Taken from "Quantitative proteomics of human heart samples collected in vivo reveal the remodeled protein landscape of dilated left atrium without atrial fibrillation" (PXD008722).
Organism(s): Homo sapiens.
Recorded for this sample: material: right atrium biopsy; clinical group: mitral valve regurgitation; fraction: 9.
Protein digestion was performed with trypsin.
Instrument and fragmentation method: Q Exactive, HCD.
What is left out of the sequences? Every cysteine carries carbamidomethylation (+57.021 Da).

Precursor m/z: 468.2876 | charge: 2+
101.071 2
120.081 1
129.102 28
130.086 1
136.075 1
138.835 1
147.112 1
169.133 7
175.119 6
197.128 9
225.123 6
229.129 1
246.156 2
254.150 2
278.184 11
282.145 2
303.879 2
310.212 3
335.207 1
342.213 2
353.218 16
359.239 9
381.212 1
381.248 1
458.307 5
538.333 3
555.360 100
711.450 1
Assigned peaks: 175.119 is y1 +R; 246.156 is y2 +A; 359.239 is y3 +I; 458.307 is y4 +V; 555.360 is y5 +P; 278.184 is y5^2; 711.450 is y7 +GV; 225.123 is b2 +(pyro)-QL; 282.145 is b3 +G; 381.212 is b4 +V; 229.129 is y2-17; 342.213 is y3-17; 538.333 is y5-17; 197.128 is a2; 254.150 is a3; 353.218 is a4; 310.212 is int(PVI); 381.248 is int(PVIA); 101.071 is Q immonium
Candidate: (pyro)-QLGVPVIAR (confident)
Theoretical neutral mass: 934.5600 Da | Cleavages seen: 7 of 8 | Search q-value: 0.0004 | Source protein: Titin (TTN, Q8WZ42) | Protein positions: 26308-26316